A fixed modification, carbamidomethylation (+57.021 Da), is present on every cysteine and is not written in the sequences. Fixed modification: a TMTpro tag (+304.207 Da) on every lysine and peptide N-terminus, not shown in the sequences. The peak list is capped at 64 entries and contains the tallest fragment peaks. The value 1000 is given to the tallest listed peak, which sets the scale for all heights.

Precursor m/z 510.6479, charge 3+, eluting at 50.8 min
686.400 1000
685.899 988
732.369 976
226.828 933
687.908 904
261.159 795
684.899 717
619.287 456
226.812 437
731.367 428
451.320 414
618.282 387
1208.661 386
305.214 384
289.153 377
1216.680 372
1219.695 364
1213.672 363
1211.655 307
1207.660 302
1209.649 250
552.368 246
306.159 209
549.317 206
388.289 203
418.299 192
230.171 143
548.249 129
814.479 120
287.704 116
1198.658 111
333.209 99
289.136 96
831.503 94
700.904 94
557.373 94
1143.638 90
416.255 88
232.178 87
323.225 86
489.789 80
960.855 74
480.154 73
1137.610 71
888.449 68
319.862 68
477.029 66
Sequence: LRQEFTK
Confidence in the match: fairly high, 90%
Close rivals: none close
Elemental formula: C57[13C]14H118N14[15N]4O18; Calculated mass: 1528.9223 Da; Precursor error: -0.3 ppm; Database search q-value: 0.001; Organism: Bdellovibrio bacteriovorus
Peak assignments: 287.704 is b(2)^2, 305.214 is intact tag, 416.255 is b(4)^2, 418.299 is b(1), 451.320 is y(1), 489.789 is b(5)^2, 552.368 is y(2), 557.373 is b(2)-17, 814.479 is b(4)-17, 831.503 is b(4)

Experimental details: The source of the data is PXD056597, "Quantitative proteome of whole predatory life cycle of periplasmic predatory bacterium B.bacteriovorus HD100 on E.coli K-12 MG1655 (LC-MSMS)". The biological source of the sample is Bdellovibrio bacteriovorus HD100. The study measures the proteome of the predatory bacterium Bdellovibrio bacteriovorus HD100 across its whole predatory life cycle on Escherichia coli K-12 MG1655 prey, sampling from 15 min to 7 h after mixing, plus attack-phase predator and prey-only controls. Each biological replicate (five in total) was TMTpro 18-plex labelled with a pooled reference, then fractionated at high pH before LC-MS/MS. Experimental condition: strain: HD100 and K-12 MG1655; material: cell pellet; genotype: wild type; medium: Ca/HEPES buffer. The digest was prepared with trypsin. Acquisition was done on Orbitrap Fusion Lumos.